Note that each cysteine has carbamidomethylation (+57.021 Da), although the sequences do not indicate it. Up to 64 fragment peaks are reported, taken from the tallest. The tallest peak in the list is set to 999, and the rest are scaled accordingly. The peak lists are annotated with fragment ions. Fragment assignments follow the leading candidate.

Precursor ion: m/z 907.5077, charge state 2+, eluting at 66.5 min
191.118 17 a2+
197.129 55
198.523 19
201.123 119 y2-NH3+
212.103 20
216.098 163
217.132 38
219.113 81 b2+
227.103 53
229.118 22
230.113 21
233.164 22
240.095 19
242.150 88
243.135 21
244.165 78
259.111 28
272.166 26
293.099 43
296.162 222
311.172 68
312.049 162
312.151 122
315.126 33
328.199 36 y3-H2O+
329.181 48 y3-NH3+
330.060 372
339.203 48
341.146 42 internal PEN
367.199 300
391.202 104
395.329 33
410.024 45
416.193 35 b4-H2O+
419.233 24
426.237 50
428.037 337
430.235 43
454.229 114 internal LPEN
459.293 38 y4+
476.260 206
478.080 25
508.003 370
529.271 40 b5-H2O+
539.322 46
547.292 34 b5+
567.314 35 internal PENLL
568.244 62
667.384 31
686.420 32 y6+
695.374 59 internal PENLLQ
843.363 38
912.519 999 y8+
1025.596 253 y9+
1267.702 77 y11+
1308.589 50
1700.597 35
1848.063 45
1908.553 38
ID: FASQLELLPENLLQAK - 45% or FASQIELLPENLLQAK - 45%
These differ only by I and L, which have the same mass.

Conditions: Phosphopeptide enrichment by HAMMOC; proteomics LC-MS/MS processed with MaxQuant. Proteins were proteolysed with trypsin.